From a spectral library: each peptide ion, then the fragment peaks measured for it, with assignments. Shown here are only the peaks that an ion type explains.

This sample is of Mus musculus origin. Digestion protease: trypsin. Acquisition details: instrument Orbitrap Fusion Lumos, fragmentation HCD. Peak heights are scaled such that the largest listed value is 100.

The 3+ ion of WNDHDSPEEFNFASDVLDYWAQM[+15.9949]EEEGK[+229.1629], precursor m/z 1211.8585
- 120.081 -- 43 (F immonium)
- 136.075 -- 15 (Y immonium)
- 159.091 -- 49 (W immonium)
- 230.170 -- 30 (tag ion)
- 234.123 -- 11 (internal-FN-CO)
- 253.093 -- 10 (internal-DH)
- 262.118 -- 22 (internal-FN)
- 302.134 -- 13 (internal-SDV)
- 356.145 -- 14 (internal-PEE)
- 376.276 -- 33 (y1)
- 433.297 -- 100 (y2)
- 544.329 -- 10 (y3-H2O)
- 553.215 -- 8 (b4)
- 562.340 -- 67 (y3)
- 617.256 -- 9 (internal-PEEFN)
- 651.216 -- 11 (b5-NH3)
- 668.242 -- 32 (b5)
- 673.371 -- 19 (y4-H2O)
- 686.265 -- 9 (b11^2)
- 686.767 -- 9 (b11^2+i)
- 691.382 -- 61 (y4)
- 737.264 -- 12 (b6-H2O)
- 755.274 -- 40 (b6)
- 802.414 -- 23 (y5-H2O)
- 820.424 -- 71 (y5)
- 903.462 -- 67 (y6-CH4SO)
- 967.460 -- 26 (y6)
- 981.370 -- 20 (b8)
- 1031.520 -- 51 (y7-CH4SO)
- 1078.497 -- 11 (y7-NH3)
- 1095.518 -- 16 (y7)
- 1102.557 -- 92 (y8-CH4SO)
- 1110.412 -- 39 (b9)
- 1166.556 -- 39 (y8)
- 1257.481 -- 31 (b10)
- 1288.636 -- 38 (y9-CH4SO)
- 1352.635 -- 12 (y9)
- 1353.637 -- 13 (y9+i)
- 1354.508 -- 10 (b11-NH3)
- 1371.523 -- 27 (b11)
- 1372.525 -- 27 (b11+i)
- 1451.698 -- 16 (y10-CH4SO)
- 1452.703 -- 17 (y10-CH4SO+i)
- 1566.729 -- 17 (y11-CH4SO)
- 1567.730 -- 19 (y11-CH4SO+i)
P(correct): 99%

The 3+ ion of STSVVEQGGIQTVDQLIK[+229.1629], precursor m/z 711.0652
- 159.113 -- 4 (internal-SV-CO)
- 161.092 -- 4 (a2)
- 171.076 -- 6 (b2-H2O)
- 173.128 -- 6 (internal-TV-CO)
- 187.108 -- 6 (internal-SV)
- 189.087 -- 6 (b2)
- 201.123 -- 6 (internal-TV)
- 212.103 -- 6 (internal-QT-H2O)
- 229.118 -- 5 (internal-VE)
- 230.113 -- 4 (internal-QT)
- 230.170 -- 25 (tag ion)
- 244.093 -- 12 (internal-DQ)
- 258.109 -- 29 (b3-H2O)
- 276.119 -- 4 (b3)
- 311.171 -- 10 (internal-QTV-H2O)
- 329.182 -- 6 (internal-QTV)
- 356.193 -- 5 (internal-QGGI)
- 357.177 -- 31 (b4-H2O)
- 375.188 -- 8 (b4)
- 376.276 -- 97 (y1)
- 444.209 -- 4 (internal-QTVD)
- 456.246 -- 6 (b5-H2O)
- 474.257 -- 4 (b5)
- 489.360 -- 100 (y2)
- 602.444 -- 36 (y3)
- 713.477 -- 18 (y4-NH3)
- 730.503 -- 21 (y4)
- 845.400 -- 5 (b9)
- 845.529 -- 43 (y5)
- 944.597 -- 9 (y6)
- 1045.646 -- 9 (y7)
P(correct): 99%